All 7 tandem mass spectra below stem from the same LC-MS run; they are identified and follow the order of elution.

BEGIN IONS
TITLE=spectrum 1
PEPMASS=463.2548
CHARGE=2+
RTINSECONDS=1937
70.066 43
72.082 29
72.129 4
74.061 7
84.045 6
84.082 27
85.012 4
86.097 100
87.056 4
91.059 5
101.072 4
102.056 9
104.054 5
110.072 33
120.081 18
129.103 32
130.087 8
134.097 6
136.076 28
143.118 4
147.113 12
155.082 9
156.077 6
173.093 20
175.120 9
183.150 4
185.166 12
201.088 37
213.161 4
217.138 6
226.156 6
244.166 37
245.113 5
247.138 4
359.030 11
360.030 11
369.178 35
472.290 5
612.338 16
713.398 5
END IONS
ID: AEIPGVDPK (high)
Precursor mass error: +3.7 ppm
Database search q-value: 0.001
Source protein: Small heat shock protein-like protein (hsp, Q1PXG9)
Species: Kuenenia stuttgartiensis
Matched peaks: 70.07 = imm(P) | 72.08 = imm(V) | 84.05 = imm(E-H2O) | 84.08 = imm(K-NH3) | 86.10 = imm(L/I) | 102.06 = imm(E) | 129.10 = y1-H2O+ | 130.09 = y1-NH3+ | 147.11 = y1+ | 155.08 = int. PG | 173.09 = a2+ | 201.09 = b2+ | 226.16 = y2-H2O+ | 244.17 = y2+ | 369.18 = int. PGVD | 612.34 = y6+

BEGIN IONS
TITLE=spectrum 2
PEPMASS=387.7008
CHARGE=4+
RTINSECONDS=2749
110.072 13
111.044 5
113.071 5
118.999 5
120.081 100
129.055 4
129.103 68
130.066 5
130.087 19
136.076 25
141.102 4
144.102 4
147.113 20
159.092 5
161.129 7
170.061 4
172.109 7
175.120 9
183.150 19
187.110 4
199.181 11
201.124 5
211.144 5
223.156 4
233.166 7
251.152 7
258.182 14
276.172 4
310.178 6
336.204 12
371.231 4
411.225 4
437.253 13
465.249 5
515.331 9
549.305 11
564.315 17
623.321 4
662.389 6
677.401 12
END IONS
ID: FKFDNLKEDTYK (fairly high)
Precursor mass error: +4.7 ppm
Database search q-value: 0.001
Matched peaks: 120.08 = imm(F) | 129.10 = y1-H2O+ | 130.09 = y1-NH3+ | 136.08 = imm(Y) | 147.11 = y1+ | 276.17 = b2+ | 310.18 = y2+ | 371.23 = int. LKE | 411.23 = y3+

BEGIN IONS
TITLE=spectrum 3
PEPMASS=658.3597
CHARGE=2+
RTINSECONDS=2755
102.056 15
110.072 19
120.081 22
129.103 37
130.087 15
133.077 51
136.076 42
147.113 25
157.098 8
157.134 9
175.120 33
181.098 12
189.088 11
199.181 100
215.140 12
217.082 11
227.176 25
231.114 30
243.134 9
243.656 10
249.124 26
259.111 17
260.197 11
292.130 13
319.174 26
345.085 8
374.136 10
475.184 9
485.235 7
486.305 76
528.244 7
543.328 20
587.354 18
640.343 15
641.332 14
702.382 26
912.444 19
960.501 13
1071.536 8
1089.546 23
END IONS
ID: IIEEENNTLLK (fairly high)
Precursor mass error: +1.3 ppm
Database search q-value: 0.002
Source protein: Ribonuclease Y (rny, Q1PVG9)
Species: Kuenenia stuttgartiensis
Matched peaks: 102.06 = imm(E) | 129.10 = y1-H2O+ | 130.09 = y1-NH3+ | 147.11 = y1+ | 199.18 = a2+ | 227.18 = b2+ | 260.20 = y2+ | 960.50 = y8+ | 1071.54 = y9-H2O+ | 1089.55 = y9+

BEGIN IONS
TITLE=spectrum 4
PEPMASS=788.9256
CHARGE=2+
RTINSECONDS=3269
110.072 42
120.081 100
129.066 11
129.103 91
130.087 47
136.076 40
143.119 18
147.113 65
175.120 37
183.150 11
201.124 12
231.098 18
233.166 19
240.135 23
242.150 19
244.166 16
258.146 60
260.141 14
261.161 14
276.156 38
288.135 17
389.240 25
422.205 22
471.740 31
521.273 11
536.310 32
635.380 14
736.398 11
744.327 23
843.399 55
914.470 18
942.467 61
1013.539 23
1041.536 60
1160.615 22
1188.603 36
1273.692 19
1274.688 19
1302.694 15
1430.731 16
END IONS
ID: ERTNENVVVFLEK (high)
Precursor mass error: +7.0 ppm
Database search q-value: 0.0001
Matched peaks: 120.08 = imm(F) | 129.10 = y1-H2O+ | 130.09 = y1-NH3+ | 147.11 = y1+ | 233.17 = int. FL-CO | 258.15 = y2-H2O+ | 261.16 = int. FL | 276.16 = y2+ | 389.24 = y3+ | 422.21 = b7++ | 471.74 = b8++ | 521.27 = b9++ | 536.31 = y4+ | 635.38 = y5+ | 744.33 = b6+ | 843.40 = b7+ | 914.47 = a8+ | 942.47 = b8+ | 1013.54 = a9+ | 1041.54 = b9+ | 1160.62 = a10+ | 1188.60 = b10+ | 1273.69 = y11-H2O+ | 1274.69 = y11-H2O+ M+1 | 1430.73 = b12+

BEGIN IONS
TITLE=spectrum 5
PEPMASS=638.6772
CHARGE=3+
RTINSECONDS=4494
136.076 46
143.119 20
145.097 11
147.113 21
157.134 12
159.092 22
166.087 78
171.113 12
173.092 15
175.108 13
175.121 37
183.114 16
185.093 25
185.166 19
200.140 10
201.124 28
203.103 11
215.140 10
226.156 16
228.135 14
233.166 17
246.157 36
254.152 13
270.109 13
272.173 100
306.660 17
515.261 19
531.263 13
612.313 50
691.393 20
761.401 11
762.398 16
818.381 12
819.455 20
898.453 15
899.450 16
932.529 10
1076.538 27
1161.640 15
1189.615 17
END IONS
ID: SSGILREEFGILPPGDAR (fairly high)
Precursor mass error: +4.7 ppm
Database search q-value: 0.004
Source protein: Putative gluconeogenesis factor (KsCSTR_28560, A0A2C9CKJ5)
Species: Kuenenia stuttgartiensis
Matched peaks: 175.12 = y1+ | 246.16 = y2+ | 270.11 = int. PGD | 306.66 = y6++ | 515.26 = y5+ | 612.31 = y6+ | 1076.54 = b10+ | 1189.62 = b11+

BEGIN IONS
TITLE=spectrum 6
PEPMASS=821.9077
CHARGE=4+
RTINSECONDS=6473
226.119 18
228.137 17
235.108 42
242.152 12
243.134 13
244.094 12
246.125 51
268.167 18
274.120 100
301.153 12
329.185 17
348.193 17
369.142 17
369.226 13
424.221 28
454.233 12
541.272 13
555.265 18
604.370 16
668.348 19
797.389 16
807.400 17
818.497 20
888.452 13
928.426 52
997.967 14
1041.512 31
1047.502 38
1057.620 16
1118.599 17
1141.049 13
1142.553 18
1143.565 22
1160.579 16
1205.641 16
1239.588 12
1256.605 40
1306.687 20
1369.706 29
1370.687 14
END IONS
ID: AYLSGDTVVVSVVDDDQNTTSGQDTLTDKLK (fairly high)
Precursor mass error: +2.2 ppm
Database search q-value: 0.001
Matched peaks: 235.11 = b2+ | 348.19 = b3+ | 604.37 = y5+ | 807.40 = b8+ | 818.50 = y7+ | 888.45 = b9-H2O+ | 997.97 = y18++ | 1047.50 = y19++ | 1118.60 = y10+ | 1205.64 = y11+ | 1306.69 = y12+

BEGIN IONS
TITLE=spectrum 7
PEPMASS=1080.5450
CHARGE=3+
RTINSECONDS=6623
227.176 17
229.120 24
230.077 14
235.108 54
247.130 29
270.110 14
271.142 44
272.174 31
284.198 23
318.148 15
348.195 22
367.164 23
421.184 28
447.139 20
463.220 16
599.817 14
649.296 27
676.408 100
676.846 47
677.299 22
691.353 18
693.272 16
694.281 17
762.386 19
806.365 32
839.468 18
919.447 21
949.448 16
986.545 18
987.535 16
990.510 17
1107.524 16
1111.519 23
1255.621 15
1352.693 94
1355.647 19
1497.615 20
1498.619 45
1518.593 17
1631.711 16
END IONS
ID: YAIVEWIDLGAQWDNIPGPDFYPGYLVK (fairly high)
Precursor mass error: +3.6 ppm
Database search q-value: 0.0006
Source protein: Hydrazine synthase subunit alpha (kuste2861, Q1Q0T2)
Species: Kuenenia stuttgartiensis
Matched peaks: 235.11 = b2+ | 270.11 = int. GPD | 284.20 = int. AIV | 318.15 = int. YPG | 348.20 = b3+ | 367.16 = int. PGPD | 599.82 = y10++ | 676.41 = y6+ | 676.85 = y12++ | 677.30 = int. PGPDFY | 762.39 = b6+ | 839.47 = y7+ | 986.55 = y8+ | 990.51 = b8+ | 1255.62 = y11+ | 1352.69 = y12+

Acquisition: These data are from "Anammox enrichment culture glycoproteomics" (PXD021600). Species in the dataset: Candidatus Kuenenia stuttgartensis and Candidatus Brocadia sapporoensis. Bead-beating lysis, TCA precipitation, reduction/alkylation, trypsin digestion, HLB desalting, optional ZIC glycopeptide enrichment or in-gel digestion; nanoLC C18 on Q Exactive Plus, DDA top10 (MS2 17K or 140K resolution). Conditions of this sample: material: enrichment culture biomass. Proteolysis: trypsin. The data were collected using HCD fragmentation.